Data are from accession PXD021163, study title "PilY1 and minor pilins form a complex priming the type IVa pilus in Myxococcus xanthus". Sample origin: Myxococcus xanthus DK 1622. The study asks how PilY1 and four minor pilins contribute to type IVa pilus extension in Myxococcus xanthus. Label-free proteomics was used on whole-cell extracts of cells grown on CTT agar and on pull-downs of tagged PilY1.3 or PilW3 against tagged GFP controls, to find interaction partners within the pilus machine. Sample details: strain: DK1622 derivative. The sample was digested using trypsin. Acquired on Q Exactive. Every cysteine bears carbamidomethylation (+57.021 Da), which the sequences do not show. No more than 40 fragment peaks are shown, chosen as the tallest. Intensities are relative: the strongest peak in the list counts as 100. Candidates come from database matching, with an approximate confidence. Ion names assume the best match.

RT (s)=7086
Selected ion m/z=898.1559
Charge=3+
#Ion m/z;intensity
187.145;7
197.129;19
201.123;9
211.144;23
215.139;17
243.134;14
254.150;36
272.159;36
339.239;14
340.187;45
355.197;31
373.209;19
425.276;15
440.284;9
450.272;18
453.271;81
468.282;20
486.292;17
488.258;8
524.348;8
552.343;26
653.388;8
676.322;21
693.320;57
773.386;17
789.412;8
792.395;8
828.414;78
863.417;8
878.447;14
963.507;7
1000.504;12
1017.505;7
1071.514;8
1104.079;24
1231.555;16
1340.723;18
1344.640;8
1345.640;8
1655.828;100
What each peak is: 693.320 y5 | 792.395 y6 | 863.417 y7 | 1000.504 y8 | 1071.514 y9 | 1231.555 y10 | 1344.640 y11 | 1655.828 y14 | 828.414 y14++ | 1104.079 y19++ | 272.159 b3 | 486.292 b5 | 254.150 b3-H2O | 468.282 b5-H2O | 187.145 internal TL-CO | 197.129 internal VP | 211.144 internal PL | 215.139 internal TL | 243.134 internal LE | 340.187 internal PLE | 373.209 internal GTLT | 425.276 internal LTPL | 453.271 internal PLEL | 552.343 internal PLELV | 1345.640 y11 13C
Match: LGTLTPLELVPTLLCAHAVPEEYR (strong, 85%) or something unlisted (very weak, 15%)
Elemental formula: C122H198N30O36S | Theoretical neutral mass: 2691.4306 Da | Error: +5.7 ppm | Intensity explained: 78% | Protein: Imidazolonepropionase (hutI, Q1D4A5) | Measured neutral mass: 2691.446 Da | Order not fixed by the main ion series: L1-T3, L4-T5, P6-V10, P11-L13, P20-R24